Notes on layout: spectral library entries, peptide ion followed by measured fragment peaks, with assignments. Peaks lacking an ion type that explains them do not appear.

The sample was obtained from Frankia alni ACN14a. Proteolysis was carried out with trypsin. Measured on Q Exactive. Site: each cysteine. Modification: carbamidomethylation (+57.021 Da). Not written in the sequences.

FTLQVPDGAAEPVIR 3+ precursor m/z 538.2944
120.081[22%] [F immonium]
169.133[7%] [int(VP-28)]
173.092[7%] [int(AE-28)]
175.119[30%] [y1]
187.145[6%] [int(TL-28)]
197.128[10%] [int(VP)]
201.087[11%] [int(AE)]
213.087[12%] [int(PD)]
215.138[6%] [int(TL)]
221.128[7%] [a2]
231.114[7%] [b2-18]
242.150[14%] [int(LQ)]
242.666[27%] [y4^2+]
249.124[8%] [b2]
270.109[11%] [int(PDG)]
271.175[6%] [y2-17]
288.203[10%] [y2]
341.145[7%] [int(PDGA)]
343.201[6%] [int(TLQ)]
344.198[8%] [b3-18]
387.272[8%] [y3]
467.300[6%] [y4-17]
484.325[100%] [y4]
490.268[8%] [b4]
512.777[7%] [y10^2+]
571.325[5%] [b5-18]
589.336[10%] [b5]
595.360[4%] [y5-18]
613.369[18%] [y5]
684.407[25%] [y6]
812.466[9%] [y8]
858.437[6%] [b8]
927.489[10%] [y9]
1024.545[5%] [y10]
Est. probability: 99%

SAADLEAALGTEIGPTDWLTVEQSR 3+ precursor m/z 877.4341
201.124[9%] [int(TV)]
262.151[9%] [y2]
270.108[9%] [int(GTE-18)]
288.117[10%] [int(GTE)]
314.134[10%] [int(PTD)]
327.130[8%] [b4-18]
345.140[14%] [b4]
390.209[18%] [y3]
401.206[7%] [int(LGTE)]
430.233[8%] [a5]
440.216[11%] [b5-18]
458.226[12%] [b5]
519.252[43%] [y4]
569.256[14%] [b6-18]
587.266[7%] [b6]
613.301[8%] [int(PTDWL)]
618.321[30%] [y5]
640.290[15%] [b7-18]
657.329[8%] [y11-18^2+]
658.304[12%] [b7]
666.332[14%] [y11^2+]
711.331[16%] [b8-18]
719.369[100%] [y6]
729.341[20%] [b8]
814.439[7%] [y7-18]
824.418[9%] [b9-18]
832.452[60%] [y7]
842.427[17%] [b9]
899.436[6%] [b10]
1000.505[7%] [b11]
1018.532[37%] [y8]
1111.534[11%] [b12-18]
1133.561[22%] [y9]
1234.611[13%] [y10]
1313.649[9%] [y11-18]
1331.661[43%] [y11]
1370.674[11%] [y12-18]
1388.683[56%] [y12]
1501.758[10%] [y13]
Est. probability: 99%

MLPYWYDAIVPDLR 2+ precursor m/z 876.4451
136.076[8%] [Y immonium]
159.092[18%] [W immonium]
175.119[13%] [y1]
211.145[2%] [int(LP)]
217.137[31%] [a2]
233.129[58%] [int(PY-28)]
245.132[11%] [b2]
261.123[54%] [int(PY)]
271.176[3%] [y2-17]
288.203[100%] [y2]
300.156[2%] [int(DAI)]
322.155[9%] [int(YW-28)]
342.182[5%] [b3]
350.150[8%] [int(YW)]
403.229[3%] [y3]
447.203[29%] [int(PYW)]
463.219[2%] [int(YDAI)]
465.177[4%] [int(WYD)]
477.254[2%] [a4]
483.255[9%] [y4-17]
500.283[40%] [y4]
505.249[2%] [b4]
536.216[2%] [int(WYDA)]
599.352[26%] [y5]
610.265[9%] [int(PYWY)]
691.329[3%] [b5]
712.435[20%] [y6]
725.292[11%] [int(PYWYD)]
754.387[5%] [y12^2+]
783.473[45%] [y7]
796.331[10%] [int(PYWYDA)]
898.500[50%] [y8]
1061.564[64%] [y9]
1247.643[52%] [y10]
1410.707[14%] [y11]
1507.760[20%] [y12]
Est. probability: 99%

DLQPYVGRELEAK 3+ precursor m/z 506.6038
129.102[22%] [y1-18]
130.086[9%] [y1-17]
136.076[12%] [Y immonium]
147.113[18%] [y1]
200.140[4%] [y2-18]
201.124[100%] [a2]
218.150[29%] [y2]
229.118[21%] [b2]
233.129[18%] [int(PY-28)]
242.150[4%] [int(LQ)]
261.123[10%] [int(PY)]
329.185[4%] [a3]
357.178[3%] [b3]
401.724[5%] [y7^2+]
451.257[4%] [y8^2+]
532.790[8%] [y9^2+]
572.297[6%] [y5-17]
581.317[56%] [y10^2+]
636.341[21%] [y11-18^2+]
636.836[31%] [y11-17^2+]
785.423[3%] [y7-17]
802.444[10%] [y7]
901.509[15%] [y8]
1064.571[10%] [y9]
Est. probability: 99%

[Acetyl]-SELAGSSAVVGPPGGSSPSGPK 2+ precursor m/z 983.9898
241.082[11%] [b2-18]
244.165[1%] [y2]
259.092[9%] [b2]
301.187[3%] [y3]
344.181[8%] [a3]
354.165[3%] [b3-18]
372.177[39%] [b3]
425.206[5%] [b4-18]
443.214[49%] [b4]
482.224[2%] [b5-18]
484.241[3%] [y11^2+]
485.272[25%] [y5]
500.235[39%] [b5]
559.269[8%] [a6]
569.256[6%] [b6-18]
572.306[7%] [y6]
587.267[29%] [b6]
656.287[13%] [b7-18]
659.342[2%] [y7]
674.297[2%] [b7]
716.359[4%] [y8]
727.325[42%] [b8-18]
745.333[6%] [b8]
773.383[7%] [y9]
826.397[3%] [b9-18]
844.411[8%] [b9]
870.434[12%] [y10]
949.478[6%] [y11-18]
967.484[89%] [y11]
1006.497[4%] [y12-18]
1024.506[100%] [y12]
1123.575[41%] [y13]
1222.643[16%] [y14]
1293.682[7%] [y15]
1524.762[3%] [y18]
Est. probability: 99%